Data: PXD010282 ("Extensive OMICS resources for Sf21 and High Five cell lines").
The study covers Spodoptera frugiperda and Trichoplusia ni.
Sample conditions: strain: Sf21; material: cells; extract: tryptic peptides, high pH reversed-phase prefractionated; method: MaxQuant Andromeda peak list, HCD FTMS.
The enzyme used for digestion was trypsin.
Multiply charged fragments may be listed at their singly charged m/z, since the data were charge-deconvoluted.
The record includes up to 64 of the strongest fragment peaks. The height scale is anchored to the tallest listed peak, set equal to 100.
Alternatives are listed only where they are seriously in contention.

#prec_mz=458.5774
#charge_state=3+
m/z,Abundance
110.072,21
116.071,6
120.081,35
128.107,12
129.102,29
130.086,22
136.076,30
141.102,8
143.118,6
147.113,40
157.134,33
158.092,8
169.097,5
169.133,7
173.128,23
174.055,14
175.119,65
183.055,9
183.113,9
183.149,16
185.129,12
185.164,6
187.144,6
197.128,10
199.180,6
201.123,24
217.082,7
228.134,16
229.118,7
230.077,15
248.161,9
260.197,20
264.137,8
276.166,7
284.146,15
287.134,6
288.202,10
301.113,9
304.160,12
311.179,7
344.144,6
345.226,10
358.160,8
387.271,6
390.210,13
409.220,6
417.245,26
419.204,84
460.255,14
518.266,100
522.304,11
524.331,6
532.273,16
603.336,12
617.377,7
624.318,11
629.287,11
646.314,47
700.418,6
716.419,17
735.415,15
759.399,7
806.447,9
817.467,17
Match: RFDVPINDIER [99%]
Calculated mass: 1372.7099 Da | Explained intensity: 30% | Cleavages seen: 7 of 10 | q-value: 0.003 | Order not fixed by the main ion series: R1-D3, V4-P5
Assigned peaks: 175.12 y1; 304.16 y2; 417.25 y3; 532.27 y4; 646.31 y5; 759.40 y6; 419.20 b3; 158.09 y1-17; 287.13 y2-17; 629.29 y5-17; 358.16 DIE internal; 120.08 immonium F